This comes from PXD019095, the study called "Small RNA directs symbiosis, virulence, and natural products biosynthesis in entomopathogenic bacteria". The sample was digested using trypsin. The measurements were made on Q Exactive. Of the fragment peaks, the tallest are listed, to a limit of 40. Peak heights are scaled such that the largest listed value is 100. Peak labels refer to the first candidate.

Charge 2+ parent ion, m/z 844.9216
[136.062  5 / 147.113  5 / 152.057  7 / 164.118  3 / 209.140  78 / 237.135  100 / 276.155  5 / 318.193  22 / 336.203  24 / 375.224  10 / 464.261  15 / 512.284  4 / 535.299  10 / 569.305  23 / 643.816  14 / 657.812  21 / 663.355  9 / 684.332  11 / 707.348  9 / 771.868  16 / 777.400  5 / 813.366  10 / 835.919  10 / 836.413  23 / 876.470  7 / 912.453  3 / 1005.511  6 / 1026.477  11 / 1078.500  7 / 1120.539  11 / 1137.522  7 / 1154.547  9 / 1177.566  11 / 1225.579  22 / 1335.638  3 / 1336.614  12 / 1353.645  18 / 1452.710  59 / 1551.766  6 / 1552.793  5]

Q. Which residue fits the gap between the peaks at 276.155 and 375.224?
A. The distance between the peaks is 99.069, which fits the residue mass of valine (V), 99.068.

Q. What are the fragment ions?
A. 147.113 -> y1, 209.140 -> a2, 237.135 -> b2, 276.155 -> y2, 318.193 -> b3-H2O, 336.203 -> b3, 375.224 -> y3, 464.261 -> b4, 512.284 -> y4, 535.299 -> b5, 569.305 -> y5, 657.812 -> b12++, 663.355 -> b6, 684.332 -> y6, 707.348 -> b13++, 771.868 -> b14++, 777.400 -> b7, 813.366 -> y7, 835.919 -> parent-H2O++, 836.413 -> parent-NH3++, 876.470 -> b8, 1005.511 -> b9, 1026.477 -> y9, 1120.539 -> b10, 1137.522 -> y10-NH3, 1154.547 -> y10, 1177.566 -> b11, 1225.579 -> y11, 1335.638 -> y12-H2O, 1336.614 -> y12-NH3, 1353.645 -> y12, 1452.710 -> y13, 1551.766 -> y14, 1552.793 -> y14 M+1

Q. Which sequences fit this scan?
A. {"HVVQAQNVEDGHVEK": "very high, 99%"}

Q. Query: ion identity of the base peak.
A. What appears at m/z 237.135 is b2, namely the first 2 residues (HV), charge 1+.